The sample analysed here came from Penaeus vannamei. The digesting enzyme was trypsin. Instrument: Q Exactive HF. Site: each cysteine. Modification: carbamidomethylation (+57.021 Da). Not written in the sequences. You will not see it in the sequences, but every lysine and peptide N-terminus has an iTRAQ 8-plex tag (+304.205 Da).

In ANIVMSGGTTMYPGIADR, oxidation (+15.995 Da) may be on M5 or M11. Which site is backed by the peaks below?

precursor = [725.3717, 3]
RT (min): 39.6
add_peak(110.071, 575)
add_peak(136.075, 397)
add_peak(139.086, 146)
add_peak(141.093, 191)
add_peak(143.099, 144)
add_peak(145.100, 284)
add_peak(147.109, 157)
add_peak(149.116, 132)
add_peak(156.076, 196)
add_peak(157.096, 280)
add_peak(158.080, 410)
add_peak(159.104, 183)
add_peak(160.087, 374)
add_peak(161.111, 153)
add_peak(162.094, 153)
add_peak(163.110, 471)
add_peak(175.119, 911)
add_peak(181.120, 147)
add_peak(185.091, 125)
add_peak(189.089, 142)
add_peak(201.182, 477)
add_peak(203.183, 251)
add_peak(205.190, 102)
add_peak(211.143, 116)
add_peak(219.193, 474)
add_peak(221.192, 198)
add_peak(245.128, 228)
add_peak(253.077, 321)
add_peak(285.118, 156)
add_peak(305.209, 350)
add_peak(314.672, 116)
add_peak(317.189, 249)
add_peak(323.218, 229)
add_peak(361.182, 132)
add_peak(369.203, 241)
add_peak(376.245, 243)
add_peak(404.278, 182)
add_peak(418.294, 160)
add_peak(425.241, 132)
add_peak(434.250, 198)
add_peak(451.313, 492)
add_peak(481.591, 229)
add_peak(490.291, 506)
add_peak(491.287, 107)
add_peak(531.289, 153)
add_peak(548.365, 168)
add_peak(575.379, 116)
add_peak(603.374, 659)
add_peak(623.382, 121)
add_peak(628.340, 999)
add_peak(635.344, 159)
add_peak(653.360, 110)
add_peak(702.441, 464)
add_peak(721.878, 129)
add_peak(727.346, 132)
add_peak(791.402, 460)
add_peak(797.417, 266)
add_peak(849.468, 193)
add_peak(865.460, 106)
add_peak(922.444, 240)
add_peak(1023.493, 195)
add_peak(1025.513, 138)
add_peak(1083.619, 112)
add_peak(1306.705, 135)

The modification sits at M5, so the peptide is ANIVM(ox)SGGTTMYPGIADR. The modification must be on M5, not on M11, to fit b5 at 849.468, y8 at 922.444 and y9 at 1023.493.

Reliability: very high
Peak labels: 136.075 is immonium Y, 175.119 is y1, 314.672 is y6++, 361.182 is y3, 376.245 is b1, 490.291 is b2, 531.289 is y5, 575.379 is a3, 603.374 is b3, 628.340 is y6, 702.441 is b4, 791.402 is y7, 849.468 is b5, 922.444 is y8, 1023.493 is y9